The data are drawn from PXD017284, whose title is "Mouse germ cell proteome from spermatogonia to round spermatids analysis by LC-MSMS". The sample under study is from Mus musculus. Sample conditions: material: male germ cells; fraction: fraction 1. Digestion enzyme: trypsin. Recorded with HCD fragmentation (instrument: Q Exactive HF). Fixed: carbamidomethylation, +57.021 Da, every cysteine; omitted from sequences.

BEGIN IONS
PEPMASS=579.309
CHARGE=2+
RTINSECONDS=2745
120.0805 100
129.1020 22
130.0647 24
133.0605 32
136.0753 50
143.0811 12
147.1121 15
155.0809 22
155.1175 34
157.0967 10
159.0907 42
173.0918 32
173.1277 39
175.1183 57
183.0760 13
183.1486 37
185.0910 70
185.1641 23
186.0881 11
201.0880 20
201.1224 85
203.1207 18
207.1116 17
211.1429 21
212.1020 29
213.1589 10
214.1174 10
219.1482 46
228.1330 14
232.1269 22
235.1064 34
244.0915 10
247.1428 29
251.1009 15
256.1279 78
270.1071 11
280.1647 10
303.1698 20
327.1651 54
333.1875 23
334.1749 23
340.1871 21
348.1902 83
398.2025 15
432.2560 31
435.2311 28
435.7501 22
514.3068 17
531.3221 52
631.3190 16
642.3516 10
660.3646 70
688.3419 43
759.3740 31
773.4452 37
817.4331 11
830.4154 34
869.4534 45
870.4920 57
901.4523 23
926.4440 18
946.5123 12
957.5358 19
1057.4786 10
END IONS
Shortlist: {"EASPLEVVGTR": "very strong"}
Chemical formula: C49H84N14O18; Bonds covered: 8 of 10; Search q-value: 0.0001; From protein: Microtubule-associated serine/threonine-protein kinase 2 (Mast2, Q60592); Residues: 1383-1393; Taxon: Mus musculus
Peak annotations:
y1	175.1183
y3	333.1875
y4	432.2560
y5	531.3221
y6	660.3646
y7	773.4452
y8	870.4920
y8^2	435.7501
y9	957.5358
b2	201.0880
y5-NH3	514.3068
y6-H2O	642.3516
b2-H2O	183.0760
b3-H2O	270.1071
a2	173.0918
int ASP	256.1279
int PLE	340.1871